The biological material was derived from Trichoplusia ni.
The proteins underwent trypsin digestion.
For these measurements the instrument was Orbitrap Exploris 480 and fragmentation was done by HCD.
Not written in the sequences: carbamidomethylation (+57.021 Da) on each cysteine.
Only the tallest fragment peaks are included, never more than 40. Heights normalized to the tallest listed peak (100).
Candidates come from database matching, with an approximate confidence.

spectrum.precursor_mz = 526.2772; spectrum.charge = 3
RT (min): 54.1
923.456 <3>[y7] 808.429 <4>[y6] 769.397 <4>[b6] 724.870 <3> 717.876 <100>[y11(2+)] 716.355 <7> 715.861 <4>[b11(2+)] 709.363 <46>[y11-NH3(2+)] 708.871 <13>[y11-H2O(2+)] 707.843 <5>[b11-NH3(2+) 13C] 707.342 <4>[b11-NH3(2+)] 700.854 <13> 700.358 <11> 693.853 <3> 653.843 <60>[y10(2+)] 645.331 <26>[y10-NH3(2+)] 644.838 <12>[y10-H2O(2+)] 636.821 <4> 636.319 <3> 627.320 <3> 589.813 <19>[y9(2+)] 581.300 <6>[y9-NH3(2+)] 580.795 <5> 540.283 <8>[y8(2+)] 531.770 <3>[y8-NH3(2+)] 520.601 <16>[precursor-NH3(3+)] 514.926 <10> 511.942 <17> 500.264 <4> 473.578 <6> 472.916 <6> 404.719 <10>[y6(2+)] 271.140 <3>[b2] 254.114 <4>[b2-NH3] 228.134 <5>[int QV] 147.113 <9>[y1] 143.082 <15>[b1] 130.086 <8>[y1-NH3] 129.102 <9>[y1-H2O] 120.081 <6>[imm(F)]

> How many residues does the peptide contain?
Peptide length = 12 residues.

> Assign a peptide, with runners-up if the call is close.
[+43.0058]-VQQVRDFTRQEK (probable)

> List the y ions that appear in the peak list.
y1, y6, y7, y8, y9, y10 and y11.

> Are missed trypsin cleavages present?
Uncut after R5 and R9; total 2.

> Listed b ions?
b1, b2, b6 and b11.